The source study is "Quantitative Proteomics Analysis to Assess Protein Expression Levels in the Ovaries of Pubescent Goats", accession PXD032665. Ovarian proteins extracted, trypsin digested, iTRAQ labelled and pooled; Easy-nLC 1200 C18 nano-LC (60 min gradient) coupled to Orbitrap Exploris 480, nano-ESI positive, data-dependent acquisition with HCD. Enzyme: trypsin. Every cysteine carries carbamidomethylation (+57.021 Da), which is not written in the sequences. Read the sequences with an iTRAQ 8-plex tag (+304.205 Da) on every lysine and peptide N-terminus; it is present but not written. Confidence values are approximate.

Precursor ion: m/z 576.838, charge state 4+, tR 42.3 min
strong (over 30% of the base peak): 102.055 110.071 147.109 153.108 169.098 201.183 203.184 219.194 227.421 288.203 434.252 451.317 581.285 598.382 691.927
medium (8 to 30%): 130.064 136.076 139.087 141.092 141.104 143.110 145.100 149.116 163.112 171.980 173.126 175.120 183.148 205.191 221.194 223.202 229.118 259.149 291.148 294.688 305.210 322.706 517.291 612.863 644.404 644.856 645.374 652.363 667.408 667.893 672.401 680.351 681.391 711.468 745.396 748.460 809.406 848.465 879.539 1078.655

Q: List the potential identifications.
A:
1) EM[Oxidation]VELPLRHPALFK (prob. 0.99)

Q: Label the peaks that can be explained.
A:
* 451.317 = y1
* 598.382 = y2
* 711.468 = y3
* 879.539 = y5
* 691.927 = y9++
* 748.460 = y10++
* 434.252 = b1
* 581.285 = b2
* 680.351 = b3
* 809.406 = b4
* 644.856 = b8++
* 517.291 = b2-CH4SO
* 745.396 = b4-CH4SO
* 652.363 = a3
* 102.055 = E immonium
* 110.071 = H immonium
* 305.210 = tag ion